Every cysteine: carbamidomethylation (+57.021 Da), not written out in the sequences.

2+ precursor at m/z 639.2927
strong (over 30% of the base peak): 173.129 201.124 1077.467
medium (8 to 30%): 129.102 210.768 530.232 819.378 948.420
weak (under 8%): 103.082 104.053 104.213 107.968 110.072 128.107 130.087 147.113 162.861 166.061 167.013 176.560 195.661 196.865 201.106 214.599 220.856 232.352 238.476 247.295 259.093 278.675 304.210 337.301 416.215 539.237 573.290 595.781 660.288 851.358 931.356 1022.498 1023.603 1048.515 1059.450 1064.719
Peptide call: SIEESCRPGDK (prob. 99%)
Mods: only the fixed ones; Calculated monoisotopic mass: 1276.5718 Da; Precursor mass error: -0.7 ppm; Intensity explained: 67%; Cleavages seen: 6 of 10; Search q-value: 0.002; Protein: Succinate dehydrogenase [ubiquinone] flavoprotein subunit, mitochondrial (SDHA, P31040); Location: 470-480; Protein's organism: Homo sapiens; Stretches of unproven order: S5-R7, P8-D10
Marked peaks: 129.102 y1-H2O; 130.087 y1-NH3; 147.113 y1; 173.129 a2; 201.124 b2; 259.093 int EE; 416.215 y4; 530.232 y9-H2O++; 539.237 y9++; 595.781 y10++; 819.378 y7; 948.420 y8; 1059.450 y9-H2O; 1077.467 y9

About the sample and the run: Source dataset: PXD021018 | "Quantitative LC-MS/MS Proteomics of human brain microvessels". Material from Homo sapiens was analysed. Label-free quantitative proteomics of microvessels isolated from human brain samples to measure drug-metabolizing enzymes, transporters and other proteins for use in physiologically based pharmacokinetic models. The samples are individual donor brains. The sample: material: brain microvessels; extract: tryptic peptides (FASP). Enzyme used for proteolysis: trypsin. Precursors were fragmented using HCD; instrument: Q Exactive HF.